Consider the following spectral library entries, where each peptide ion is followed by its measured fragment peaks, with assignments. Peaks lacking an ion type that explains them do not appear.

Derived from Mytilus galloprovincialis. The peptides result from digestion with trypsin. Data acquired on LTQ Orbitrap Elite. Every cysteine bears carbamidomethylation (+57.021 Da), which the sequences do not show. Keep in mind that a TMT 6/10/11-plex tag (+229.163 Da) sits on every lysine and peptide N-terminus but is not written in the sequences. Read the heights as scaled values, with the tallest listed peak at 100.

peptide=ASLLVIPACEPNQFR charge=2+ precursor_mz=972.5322
120.081 3 Imm-F
158.093 4 y1-NH3
175.119 7 y1
212.103 4 PN internal
230.170 30 tag ion
243.109 3 NQ internal
273.212 11 a1
290.081 3 CE internal
301.207 17 b1
314.208 3 SLL internal
329.127 7 PAC internal
340.162 9 PNQ internal
360.244 10 a2
388.239 29 b2
450.246 3 y3
458.170 7 PACE internal
473.329 20 a3
483.315 4 b3-H2O
487.230 3 PNQF internal
501.323 50 b3
547.262 4 y4-NH3
586.412 10 a4
614.408 82 b4
644.315 14 y5-NH3
661.341 39 y5
685.479 7 a5
713.476 62 b5
798.560 2 a6
826.560 34 b6
950.415 5 y7
1021.451 8 y8
1101.479 13 y9-NH3
1118.506 100 y9
1231.591 47 y10
1330.657 41 y11
1443.740 32 y12
1643.860 25 y14
Match confidence: 99%

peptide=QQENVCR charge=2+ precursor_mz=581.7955
101.071 12 Imm-Q
112.087 10 Imm-R-NH3
133.043 17 Imm-C(cam)
158.093 21 y1-NH3
175.119 76 y1
230.170 58 tag ion
318.123 29 y2-NH3
330.234 14 a1
358.229 36 b1
434.218 14 y3
486.290 33 b2
531.234 15 y4-NH3
548.263 34 y4
587.336 21 a3
615.330 62 b3
677.301 9 y5
729.374 100 b4
788.333 13 y6-NH3
800.441 17 a5
805.362 28 y6
828.438 12 b5
Match confidence: 99%

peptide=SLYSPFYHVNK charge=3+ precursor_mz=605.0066
110.071 99 Imm-H
120.081 15 Imm-F
136.076 58 Imm-Y
209.140 14 HV-CO internal
217.133 4 PF-CO internal
230.170 83 tag ion
237.135 8 HV internal
245.128 3 PF internal
273.135 7 YH-CO internal
301.129 8 YH internal
317.203 13 b1
332.160 4 SPF internal
376.276 30 y1
402.292 6 a2
430.287 31 b2
473.293 8 y2-NH3
490.319 69 y2
565.356 7 a3
589.387 56 y3
593.350 43 b3
652.388 12 a4
662.371 39 b4-H2O
680.382 100 b4
726.445 24 y4
759.422 5 b5-H2O
896.509 39 a6
924.504 61 b6
1059.573 24 a7
1087.566 21 b7
Match confidence: 99%

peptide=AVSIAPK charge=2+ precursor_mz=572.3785
230.170 97 tag ion
273.212 18 a1
301.207 40 b1
372.280 14 a2
376.275 50 y1
400.275 23 b2
469.292 6 b3-H2O
473.328 100 y2
487.307 45 b3
544.365 32 y3
582.379 8 b4-H2O
600.390 40 b4
671.428 58 b5
744.477 18 y5
Match confidence: 99%

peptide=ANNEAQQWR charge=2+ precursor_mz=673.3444
101.070 14 Imm-Q
158.092 12 y1-NH3
175.118 56 y1
230.169 74 tag ion
273.212 26 a1
301.206 22 b1
344.170 20 y2-NH3
361.197 17 y2
415.248 14 b2
501.294 11 a3
529.291 31 b3
617.312 17 y4
630.341 36 a4
658.333 100 b4
688.353 32 y5
712.342 16 b5-NH3
729.371 61 b5
829.430 17 a6
857.427 88 b6
914.406 11 y7-NH3
931.429 11 y7
985.483 29 b7
1028.446 16 y8-NH3
1045.476 50 y8
Match confidence: 99%